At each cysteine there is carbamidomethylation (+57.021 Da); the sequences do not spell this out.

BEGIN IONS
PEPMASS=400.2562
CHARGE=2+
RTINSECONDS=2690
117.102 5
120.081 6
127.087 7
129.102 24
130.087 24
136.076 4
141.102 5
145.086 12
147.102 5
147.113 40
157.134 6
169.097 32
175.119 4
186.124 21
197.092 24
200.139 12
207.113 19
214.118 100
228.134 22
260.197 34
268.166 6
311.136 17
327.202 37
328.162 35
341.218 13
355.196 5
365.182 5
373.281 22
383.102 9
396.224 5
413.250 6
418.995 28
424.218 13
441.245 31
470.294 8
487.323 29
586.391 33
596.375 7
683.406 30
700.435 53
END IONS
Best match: VNVNLLK
Estimated confidence: 0.99
Chemical formula: C36H66N10O10
Explained intensity: 74%
Backbone bonds with an ion: 6 of 6
Protein match: Uncharacterized protein (CHLRE_01g015850v5, A8HPK6)
Position in protein: 85-91
Protein's organism: Chlamydomonas reinhardtii
Observed mass: 798.498 Da
Residues the ladder does not order: none
Interpreted peaks: y1-H2O at 129.10, y1-NH3 at 130.09, y1 at 147.11, a2 at 186.12, b2-NH3 at 197.09, int. NL-CO at 200.14, b2 at 214.12, int. NL at 228.13, y2 at 260.20, int. VNL at 327.20, int. NVN at 328.16, int. NLL at 341.22, y3 at 373.28, int. NVNL at 441.25, y4-NH3 at 470.29, y4 at 487.32, y5 at 586.39, y6-NH3 at 683.41, y6 at 700.44

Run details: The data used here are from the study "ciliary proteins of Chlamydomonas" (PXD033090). Organism of origin: Chlamydomonas reinhardtii. Conditions of this sample: strain: 21gr (CC-1690, mt+); genotype: wild type; material: cilia. Enzymatic digestion was performed using trypsin. Measured on Q Exactive HF (HCD).